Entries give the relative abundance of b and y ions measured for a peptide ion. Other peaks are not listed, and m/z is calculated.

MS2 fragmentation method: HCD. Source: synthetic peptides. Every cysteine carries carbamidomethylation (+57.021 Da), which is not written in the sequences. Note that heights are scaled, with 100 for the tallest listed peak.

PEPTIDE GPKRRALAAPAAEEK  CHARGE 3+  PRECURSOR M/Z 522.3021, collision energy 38
147.113/36 = y1
155.081/1 = b2
276.155/20 = y2
283.176/1 = b3
298.193/3 = b5^2
322.666/4 = y6^2
333.712/1 = b6^2
358.185/1 = y7^2
390.254/2 = b7^2
405.198/3 = y3
425.772/4 = b8^2
439.278/3 = b4
461.291/20 = b9^2
476.235/4 = y4
509.817/6 = b10^2
545.336/46 = b11^2
547.272/2 = y5
580.854/56 = b12^2
595.379/1 = b5
644.325/7 = y6
645.375/100 = b13^2
709.897/31 = b14^2
715.362/2 = y7
779.500/1 = b7
786.399/1 = y8
850.537/1 = b8
899.483/1 = y9
921.574/1 = b9
1089.664/1 = b11
1160.701/1 = b12
1289.744/1 = b13

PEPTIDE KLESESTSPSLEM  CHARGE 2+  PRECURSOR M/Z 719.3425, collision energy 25
150.058/33 = y1
242.186/3 = b2
279.101/35 = y2
371.229/14 = b3
392.185/10 = y3
458.261/6 = b4
479.217/3 = y4
480.238/3 = b9^2
523.754/11 = b10^2
576.270/81 = y5
580.296/16 = b11^2
587.304/20 = b5
644.817/42 = b12^2
663.302/17 = y6
674.336/9 = b6
775.383/25 = b7
851.382/4 = y8
862.415/100 = b8
959.468/4 = b9
1046.500/64 = b10
1159.584/97 = b11
1288.627/24 = b12

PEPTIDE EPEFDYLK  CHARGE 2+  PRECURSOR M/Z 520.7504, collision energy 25
147.113/71 = y1
227.103/9 = b2
260.197/48 = y2
407.703/9 = y6^2
423.260/42 = y3
456.229/88 = y7^2
538.287/100 = y4
685.356/91 = y5
814.398/70 = y6

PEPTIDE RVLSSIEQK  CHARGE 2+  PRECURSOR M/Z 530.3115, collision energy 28
147.113/23 = y1
256.177/1 = b2
275.171/29 = y2
328.708/2 = b6^2
369.261/3 = b3
393.229/6 = b7^2
404.214/6 = y3
456.293/3 = b4
517.298/2 = y4
543.325/15 = b5
604.330/2 = y5
656.409/43 = b6
691.362/2 = y6
785.452/100 = b7
804.446/2 = y7
903.515/3 = y8
913.510/38 = b8

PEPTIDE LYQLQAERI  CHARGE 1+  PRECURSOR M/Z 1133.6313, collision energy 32
277.155/2 = b2
288.203/14 = y2
405.213/20 = b3
488.283/3 = y4
518.297/7 = b4
646.356/3 = b5
717.393/4 = b6
857.484/2 = y7
1002.537/9 = b8
1020.547/100 = y8

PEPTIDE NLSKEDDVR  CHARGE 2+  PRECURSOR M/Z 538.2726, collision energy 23
175.119/5 = y1
228.134/14 = b2
274.187/100 = y2
315.166/2 = b3
389.214/4 = y3
424.709/13 = y7^2
481.251/7 = y8^2
504.241/4 = y4
572.304/3 = b5
633.284/13 = y5
687.331/4 = b6
761.379/9 = y6
802.358/95 = b7
848.411/34 = y7
901.426/2 = b8

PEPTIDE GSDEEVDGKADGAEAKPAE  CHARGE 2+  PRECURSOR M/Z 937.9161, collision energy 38
145.061/4 = b2
148.060/9 = y1
219.098/35 = y2
260.088/17 = b3
316.150/100 = y3
389.130/15 = b4
444.245/14 = y4
515.282/4 = y5
518.173/15 = b5
617.241/4 = b6
644.325/2 = y6
732.268/2 = b7
772.384/4 = y8
780.345/1 = b16^2
789.290/1 = b8
887.411/1 = y9
917.385/1 = b9
958.448/2 = y10
988.422/4 = b10
1086.543/1 = y11
1103.449/4 = b11
1143.564/2 = y12
1231.507/2 = b13
1258.591/2 = y13
1357.659/1 = y14
1360.550/1 = b14
1431.587/1 = b15

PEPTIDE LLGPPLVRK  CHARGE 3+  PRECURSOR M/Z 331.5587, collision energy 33
147.113/1 = y1
227.175/3 = b2
284.197/3 = b3
303.214/3 = y2
306.713/11 = y5^2
355.240/10 = y6^2
381.250/1 = b4
383.750/2 = y7^2
402.282/11 = y3
515.366/13 = y4
612.419/100 = y5
709.472/4 = y6
766.493/7 = y7

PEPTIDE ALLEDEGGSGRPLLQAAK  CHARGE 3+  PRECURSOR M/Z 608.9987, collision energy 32
147.113/21 = y1
185.128/48 = b2
218.150/15 = y2
289.187/11 = y3
298.213/9 = b3
417.246/7 = y4
549.325/5 = y11^2
577.836/29 = y12^2
642.357/35 = y13^2
699.870/83 = y14^2
740.466/6 = y7
764.392/97 = y15^2
820.934/100 = y16^2
877.476/4 = y17^2
1154.664/3 = y12

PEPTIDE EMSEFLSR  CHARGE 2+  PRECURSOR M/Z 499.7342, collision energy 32
175.119/16 = y1
261.090/7 = b2
261.655/2 = y4^2
262.151/42 = y2
348.122/1 = b3
375.235/45 = y3
435.213/1 = y7^2
522.303/85 = y4
651.346/25 = y5
738.378/100 = y6
869.419/5 = y7

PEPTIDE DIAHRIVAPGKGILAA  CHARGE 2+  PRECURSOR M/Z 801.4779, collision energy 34
161.092/4 = y2
229.118/11 = b2
274.176/4 = y3
300.155/2 = b3
437.214/4 = b4
438.756/8 = b8^2
487.283/2 = b9^2
515.793/3 = b10^2
572.377/3 = y6
579.841/9 = b11^2
593.315/9 = b5
608.352/100 = b12^2
629.398/2 = y7
651.904/2 = y13^2
664.893/28 = b13^2
706.399/9 = b6
721.436/11 = b14^2
726.451/14 = y8
743.964/3 = y15^2
756.954/10 = b15^2
797.488/6 = y9
805.468/40 = b7
876.505/91 = b8
973.558/2 = b9
1030.579/13 = b10
1158.674/11 = b11
1215.696/5 = b12
1328.780/2 = b13

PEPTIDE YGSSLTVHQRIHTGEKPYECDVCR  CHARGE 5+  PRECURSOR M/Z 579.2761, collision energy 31
175.119/5 = y1
221.092/14 = b2
308.124/2 = b3
335.150/3 = y2
355.141/1 = y5^2
434.218/11 = y3
549.245/8 = y4
549.721/15 = y8^2
550.905/2 = y13^3
613.768/3 = y9^2
631.331/3 = b17^3
640.633/4 = y15^3
683.319/100 = y16^3
706.800/3 = y11^2
709.276/16 = y5
729.006/28 = y17^3
757.324/6 = y12^2
762.029/12 = y18^3
795.711/26 = y19^3
825.854/5 = y13^2
833.406/8 = y20^3
838.318/10 = y6
862.416/6 = y21^3
1001.382/5 = y7
1024.475/1 = y16^2
1098.434/17 = y8